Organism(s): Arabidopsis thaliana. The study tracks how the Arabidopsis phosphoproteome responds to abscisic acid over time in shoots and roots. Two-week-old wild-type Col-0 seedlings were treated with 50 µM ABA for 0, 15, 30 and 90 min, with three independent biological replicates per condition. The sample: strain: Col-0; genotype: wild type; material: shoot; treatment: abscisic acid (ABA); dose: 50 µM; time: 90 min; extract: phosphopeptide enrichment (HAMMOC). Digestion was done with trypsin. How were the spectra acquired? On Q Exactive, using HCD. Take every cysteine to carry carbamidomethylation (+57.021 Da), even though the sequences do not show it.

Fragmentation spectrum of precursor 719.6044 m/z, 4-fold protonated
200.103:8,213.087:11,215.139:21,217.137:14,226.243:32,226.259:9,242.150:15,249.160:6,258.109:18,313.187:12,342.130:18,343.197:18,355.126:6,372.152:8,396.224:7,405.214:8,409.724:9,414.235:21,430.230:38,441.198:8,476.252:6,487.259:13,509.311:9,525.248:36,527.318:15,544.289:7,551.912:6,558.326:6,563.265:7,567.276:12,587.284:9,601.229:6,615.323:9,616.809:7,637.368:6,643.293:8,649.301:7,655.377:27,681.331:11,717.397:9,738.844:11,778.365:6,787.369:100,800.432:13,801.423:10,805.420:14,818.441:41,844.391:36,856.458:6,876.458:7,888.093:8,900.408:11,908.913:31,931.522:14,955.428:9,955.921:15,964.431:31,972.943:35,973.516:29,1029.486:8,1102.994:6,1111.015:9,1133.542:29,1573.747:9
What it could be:
* TLQALQYIQENPDEVCPAGW(kyn)KPGEK (confidence 0.85)
* another sequence or form (confidence 0.15)
Calculated mass: 2874.3858 Da; Precursor error: +0.9 ppm; Protein match: 2-Cys peroxiredoxin BAS1, chloroplastic (BAS1, Q96291); Location: 226-250; Organism: Arabidopsis thaliana; Neutral mass: 2874.388 Da; Residues the ladder does not order: T1-L2, G19-W20, P22-K25
Peak identities:
- 200.103: int(QA)
- 213.087: int(PD)
- 215.139: b2
- 242.150: int(LQ)
- 258.109: int(QE)
- 313.187: int(LQA)
- 342.130: int(PDE)
- 343.197: b3
- 372.152: int(QEN)
- 396.224: b4-H2O
- 405.214: int(LQY)
- 414.235: b4
- 430.230: y4
- 441.198: int(PDEV)
- 476.252: int(ALQY)
- 487.259: y9 2+
- 509.311: b5-H2O
- 525.248: y14 3+
- 527.318: b5
- 544.289: int(PAGW(kyn)K)
- 558.326: y5
- 563.265: y15 3+
- 567.276: y10 2+
- 601.229: int(PDEVC)
- 616.809: y11 2+
- 637.368: b6-H2O
- 655.377: b6
- 681.331: y12 2+
- 738.844: y13 2+
- 778.365: y14-H2O 2+
- 787.369: y14 2+
- 800.432: b7-H2O
- 805.420: y7
- 818.441: b7
- 844.391: y15 2+
- 876.458: y8
- 900.408: y16-NH3 2+
- 908.913: y16 2+
- 931.522: b8
- 964.431: y17-NH3 2+
- 972.943: y17 2+
- 973.516: y9
- 1029.486: y18 2+
- 1111.015: y19 2+
- 1133.542: y10
- 1573.747: y14